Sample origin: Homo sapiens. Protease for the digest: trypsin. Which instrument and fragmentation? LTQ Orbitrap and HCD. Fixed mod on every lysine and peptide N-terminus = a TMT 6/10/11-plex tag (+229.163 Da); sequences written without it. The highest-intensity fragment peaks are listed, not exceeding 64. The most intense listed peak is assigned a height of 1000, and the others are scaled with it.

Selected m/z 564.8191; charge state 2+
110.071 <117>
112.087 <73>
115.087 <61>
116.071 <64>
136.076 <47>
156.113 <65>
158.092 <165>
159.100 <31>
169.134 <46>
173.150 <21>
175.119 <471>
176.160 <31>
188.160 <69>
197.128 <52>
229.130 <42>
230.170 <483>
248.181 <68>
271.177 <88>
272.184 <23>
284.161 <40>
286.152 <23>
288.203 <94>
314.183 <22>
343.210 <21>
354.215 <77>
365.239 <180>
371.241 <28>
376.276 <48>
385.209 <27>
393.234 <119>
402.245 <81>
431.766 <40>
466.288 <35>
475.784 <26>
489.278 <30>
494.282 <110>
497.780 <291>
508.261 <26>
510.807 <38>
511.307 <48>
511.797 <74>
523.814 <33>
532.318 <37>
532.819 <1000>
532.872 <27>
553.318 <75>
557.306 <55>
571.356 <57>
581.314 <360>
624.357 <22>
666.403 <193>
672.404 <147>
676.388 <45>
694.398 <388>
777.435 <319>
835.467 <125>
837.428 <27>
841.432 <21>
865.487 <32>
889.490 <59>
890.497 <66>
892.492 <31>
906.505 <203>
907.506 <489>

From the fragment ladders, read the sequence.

A precursor at m/z 564.8191 with charge 2+ means a neutral mass of 1127.624 Da.

Here is the b series, read from the N-terminus and starting from a proton (1.007):
b1 393.234: +392.227 = Y with the terminal +229.16
b2 494.282: +101.048 = T
b3 581.314: +87.032 = S
b4 694.398: +113.084 = L/I
b5 841.432: +147.034 = M(+15.99)
Between the last b ion and the whole peptide (MH+ - H2O): 269.19 = a gap (could be L/I + R, in either order)

Partial sequence: YTSLM(+15.99)<gap 269.19>. Each L may be isoleucine.

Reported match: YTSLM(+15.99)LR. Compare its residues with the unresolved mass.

Gap 269.19 -> LR (269.185)
The peptide's calculated mass is 1127.621 Da.

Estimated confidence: 0.99
Explained peaks: 112.087 -> imm(R-NH3) | 136.076 -> imm(Y) | 158.092 -> y1-NH3 | 175.119 -> y1 | 230.170 -> whole tag | 271.177 -> y2-NH3 | 288.203 -> y2 | 365.239 -> a1 | 371.241 -> y3-CH4SO | 393.234 -> b1 | 466.288 -> a2 | 494.282 -> b2 | 532.819 -> precursor-CH4SO++ | 553.318 -> a3 | 571.356 -> y5-CH4SO | 581.314 -> b3 | 666.403 -> a4 | 672.404 -> y6-CH4SO | 676.388 -> b4-H2O | 694.398 -> b4 | 777.435 -> b5-CH4SO | 841.432 -> b5